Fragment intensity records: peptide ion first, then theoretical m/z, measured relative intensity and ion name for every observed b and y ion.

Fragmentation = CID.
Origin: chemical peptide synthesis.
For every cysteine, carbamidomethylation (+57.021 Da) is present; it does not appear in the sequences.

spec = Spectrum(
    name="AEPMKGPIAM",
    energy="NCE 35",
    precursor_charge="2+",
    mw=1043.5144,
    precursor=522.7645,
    MZ=[150.06, 201.09, 221.10, 279.14, 334.18, 356.18, 374.20, 412.72, 422.72, 429.18, 431.23, 448.24, 487.25, 488.25, 557.28, 614.30, 616.35, 711.35, 747.39, 824.43, 844.44, 895.47, 973.48],
    rel=[2.8, 5.6, 1.6, 2.2, 0.5, 7.3, 1.0, 2.4, 100.0, 1.5, 99.6, 39.9, 2.6, 2.0, 0.6, 0.6, 0.7, 11.2, 0.4, 2.7, 11.2, 13.7, 0.1],
    assignment=["y1", "b2", "y2", "b5++", "y3", "b7++", "y7++", "b8++", "y8++", "b4", "y4", "b9++", "y9++", "y5", "b5", "b6", "y6", "b7", "y7", "b8", "y8", "b9", "y9"]
)

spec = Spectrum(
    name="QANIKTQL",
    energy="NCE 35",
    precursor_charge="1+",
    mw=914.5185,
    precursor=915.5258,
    MZ=[314.15, 361.21, 427.23, 489.30, 555.32, 602.39, 656.37, 716.43, 784.43, 787.47],
    rel=[9.3, 4.5, 34.1, 64.6, 22.9, 41.8, 40.8, 29.7, 100.0, 0.5],
    assignment=["b3", "y3", "b4", "y4", "b5", "y5", "b6", "y6", "b7", "y7"]
)

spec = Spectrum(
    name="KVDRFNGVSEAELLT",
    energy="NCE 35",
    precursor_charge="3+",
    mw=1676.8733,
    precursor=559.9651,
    MZ=[172.10, 228.17, 233.15, 250.15, 323.69, 343.20, 346.23, 380.71, 409.22, 458.75, 475.28, 499.30, 502.27, 546.31, 566.79, 602.31, 646.37, 666.83, 675.36, 723.37, 725.86, 760.41, 762.39, 775.40, 779.91, 817.43, 861.46, 916.50, 918.48, 1003.53, 1032.52, 1132.57, 1203.61, 1332.65, 1335.69, 1445.74],
    rel=[0.1, 1.0, 2.3, 0.3, 0.7, 1.7, 0.9, 0.6, 0.9, 3.9, 1.8, 1.7, 5.3, 5.2, 1.5, 3.8, 1.9, 23.9, 2.1, 50.0, 2.5, 1.3, 2.0, 4.5, 100.0, 2.0, 1.2, 0.8, 0.5, 0.2, 0.3, 0.1, 0.1, 0.1, 0.1, 0.1],
    assignment=["b3++", "b2", "y2", "b4++", "b5++", "b3", "y3", "b6++", "b7++", "b8++", "y4", "b4", "b9++", "y5", "b10++", "b11++", "b5", "b12++", "y6", "b13++", "y13++", "b6", "y7", "y14++", "b14++", "b7", "y8", "b8", "y9", "b9", "y10", "b10", "b11", "b12", "y12", "b13"]
)

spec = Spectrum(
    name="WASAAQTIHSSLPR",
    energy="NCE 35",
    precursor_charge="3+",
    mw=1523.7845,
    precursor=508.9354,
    MZ=[175.12, 193.13, 236.65, 258.12, 272.17, 280.16, 345.16, 348.69, 385.26, 405.24, 416.19, 455.76, 472.29, 483.74, 487.23, 519.79, 527.26, 555.31, 559.32, 570.78, 590.83, 615.29, 627.32, 634.34, 669.86, 696.38, 716.34, 809.46, 829.42, 910.51, 1038.57, 1140.54],
    rel=[0.8, 0.1, 0.2, 20.0, 2.0, 0.1, 4.9, 6.3, 1.9, 1.9, 2.6, 3.3, 2.5, 2.1, 8.2, 5.4, 0.3, 23.0, 4.7, 0.8, 32.7, 1.6, 0.5, 100.0, 33.4, 5.6, 0.6, 0.6, 0.3, 0.7, 0.1, 0.1],
    assignment=["y1", "y3++", "y4++", "b2", "y2", "y5++", "b3", "y6++", "y3", "y7++", "b4", "y8++", "y4", "b9++", "b5", "y9++", "b10++", "y10++", "y5", "b11++", "y11++", "b6", "b12++", "y12++", "y13++", "y6", "b7", "y7", "b8", "y8", "y9", "b11"]
)